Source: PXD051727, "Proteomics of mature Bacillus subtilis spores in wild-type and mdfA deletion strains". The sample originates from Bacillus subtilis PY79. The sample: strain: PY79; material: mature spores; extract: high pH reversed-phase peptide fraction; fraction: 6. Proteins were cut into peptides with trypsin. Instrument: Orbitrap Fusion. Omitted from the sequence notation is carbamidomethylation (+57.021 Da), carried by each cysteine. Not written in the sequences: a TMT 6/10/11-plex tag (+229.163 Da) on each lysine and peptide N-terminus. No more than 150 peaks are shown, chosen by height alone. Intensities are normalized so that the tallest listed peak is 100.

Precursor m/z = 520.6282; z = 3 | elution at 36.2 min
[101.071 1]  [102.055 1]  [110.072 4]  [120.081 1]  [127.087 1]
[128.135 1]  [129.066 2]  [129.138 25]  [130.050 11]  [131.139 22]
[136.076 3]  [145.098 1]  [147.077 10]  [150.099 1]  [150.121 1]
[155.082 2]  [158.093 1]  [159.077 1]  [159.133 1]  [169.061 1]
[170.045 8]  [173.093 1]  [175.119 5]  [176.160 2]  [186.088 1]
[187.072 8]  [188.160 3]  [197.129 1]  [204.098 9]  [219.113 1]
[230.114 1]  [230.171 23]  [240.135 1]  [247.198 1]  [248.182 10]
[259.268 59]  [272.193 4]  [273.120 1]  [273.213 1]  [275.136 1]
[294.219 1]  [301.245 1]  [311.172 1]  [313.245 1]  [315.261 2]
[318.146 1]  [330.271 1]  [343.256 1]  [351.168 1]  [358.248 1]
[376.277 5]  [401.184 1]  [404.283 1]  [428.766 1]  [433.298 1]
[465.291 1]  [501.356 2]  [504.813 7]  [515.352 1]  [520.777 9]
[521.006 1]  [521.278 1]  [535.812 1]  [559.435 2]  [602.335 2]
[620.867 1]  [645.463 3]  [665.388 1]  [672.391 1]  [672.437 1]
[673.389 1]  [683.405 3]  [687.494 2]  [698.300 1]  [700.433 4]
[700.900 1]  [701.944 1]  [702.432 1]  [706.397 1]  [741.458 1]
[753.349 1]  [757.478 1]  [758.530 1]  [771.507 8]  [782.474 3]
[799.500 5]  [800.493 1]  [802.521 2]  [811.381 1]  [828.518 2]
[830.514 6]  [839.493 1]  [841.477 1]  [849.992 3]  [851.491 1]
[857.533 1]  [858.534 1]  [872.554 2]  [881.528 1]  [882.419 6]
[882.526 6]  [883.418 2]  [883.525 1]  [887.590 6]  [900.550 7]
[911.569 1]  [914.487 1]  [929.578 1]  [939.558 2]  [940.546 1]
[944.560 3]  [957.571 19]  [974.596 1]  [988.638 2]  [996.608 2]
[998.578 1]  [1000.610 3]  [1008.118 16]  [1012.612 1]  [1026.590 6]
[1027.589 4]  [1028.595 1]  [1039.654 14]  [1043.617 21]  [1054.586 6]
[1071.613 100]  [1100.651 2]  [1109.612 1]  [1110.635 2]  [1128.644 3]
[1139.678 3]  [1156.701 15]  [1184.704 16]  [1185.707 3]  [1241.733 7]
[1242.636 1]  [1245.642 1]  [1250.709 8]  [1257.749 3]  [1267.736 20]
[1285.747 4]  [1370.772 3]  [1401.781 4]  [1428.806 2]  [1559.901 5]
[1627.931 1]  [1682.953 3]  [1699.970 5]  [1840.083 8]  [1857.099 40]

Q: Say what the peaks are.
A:
  101.07 imm Q
  128.14 reporter
  129.07 y1-H2O
  129.14 reporter
  131.14 reporter
  147.08 y1
  186.09 y2-H2O
  187.07 y2-NH3
  204.10 y2
  230.11 int(TAG)
  230.17 cleaved tag
  273.12 int(TGN)
  275.14 y3
  672.44 a4
  683.41 b4-NH3
  700.43 b4
  771.51 a5
  782.47 b5-NH3
  799.50 b5
  872.55 a6
  900.55 b6
  929.58 a7
  939.56 b7-H2O
  940.55 b7-NH3
  957.57 b7
  1043.62 a8
  1054.59 b8-NH3
  1071.61 b8
  1156.70 a9
  1184.70 b9
  1185.71 b9+i
  1257.75 a10
  1267.74 b10-H2O
  1285.75 b10

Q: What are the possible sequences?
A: RVSQVTGNLTAGQ
Match probability: 99%

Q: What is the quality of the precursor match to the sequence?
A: A theoretical m/z of 520.6283 puts the error at -0.2 ppm.

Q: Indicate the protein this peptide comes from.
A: Uncharacterized protein YhcB (yhcB, P54586), residues 164 to 176.

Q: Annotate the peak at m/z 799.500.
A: m/z 799.500 = b5; the first 5 residues (RVSQV), charge 1+.